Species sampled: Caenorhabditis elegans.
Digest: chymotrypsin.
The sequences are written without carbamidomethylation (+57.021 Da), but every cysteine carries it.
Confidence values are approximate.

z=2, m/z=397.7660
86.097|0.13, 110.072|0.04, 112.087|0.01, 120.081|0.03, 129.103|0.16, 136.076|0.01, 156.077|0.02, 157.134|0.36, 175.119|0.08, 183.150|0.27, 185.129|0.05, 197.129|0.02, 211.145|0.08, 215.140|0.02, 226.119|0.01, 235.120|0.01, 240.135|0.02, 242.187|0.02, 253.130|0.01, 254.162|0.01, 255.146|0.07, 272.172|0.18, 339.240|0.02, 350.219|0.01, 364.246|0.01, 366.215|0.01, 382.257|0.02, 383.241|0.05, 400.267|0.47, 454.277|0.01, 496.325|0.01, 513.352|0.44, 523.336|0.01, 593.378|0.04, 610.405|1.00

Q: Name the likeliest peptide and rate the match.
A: ALPIKPR [confident]

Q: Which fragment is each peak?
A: 86.10 -> Imm-L/I, 112.09 -> Imm-R-NH3, 157.13 -> a_2, 175.12 -> y_1, 183.15 -> int. LP-CO, 185.13 -> b_2, 211.15 -> int. LP, 242.19 -> int. IK, 254.16 -> y_2-H2O, 255.15 -> y_2-NH3, 272.17 -> y_2, 339.24 -> int. PIK, 382.26 -> y_3-H2O, 383.24 -> y_3-NH3, 400.27 -> y_3, 496.33 -> y_4-NH3, 513.35 -> y_4, 593.38 -> y_5-NH3, 610.41 -> y_5

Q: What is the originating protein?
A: RNAi-Induced Longevity (ril-1, O17694), residues 83 to 89.

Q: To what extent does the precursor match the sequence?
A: Theory gives m/z 397.7660; the error is then 0.0 ppm.